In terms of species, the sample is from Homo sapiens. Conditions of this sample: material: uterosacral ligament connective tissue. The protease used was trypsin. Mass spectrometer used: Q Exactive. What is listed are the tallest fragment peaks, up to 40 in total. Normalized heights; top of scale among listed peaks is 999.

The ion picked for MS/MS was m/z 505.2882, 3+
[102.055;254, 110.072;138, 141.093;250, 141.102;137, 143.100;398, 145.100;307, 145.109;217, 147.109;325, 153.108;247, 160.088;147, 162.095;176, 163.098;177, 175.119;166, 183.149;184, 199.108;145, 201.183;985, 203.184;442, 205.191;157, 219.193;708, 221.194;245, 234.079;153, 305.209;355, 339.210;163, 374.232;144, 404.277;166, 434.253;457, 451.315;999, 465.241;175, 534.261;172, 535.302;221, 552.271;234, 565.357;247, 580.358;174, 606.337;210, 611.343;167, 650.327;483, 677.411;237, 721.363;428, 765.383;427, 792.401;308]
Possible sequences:
#1 [+304.2054]-C[+57.0215]SVNLANK[+304.2054], secure, 98%
Formula: C50[13C]14H112N18[15N]2O19S
Theoretical neutral mass: 1512.8544 Da
Error: -7.7 ppm
Explained intensity: 22%
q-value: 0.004
Precursor neutral mass: 1512.843 Da
Residues whose order the peaks leave open: V3-N4, L5-A6
Marked peaks:
451.315  y1
765.383  b4
305.209  tag ion
565.357  y2
552.271  b2
465.241  b1
534.261  b2-H2O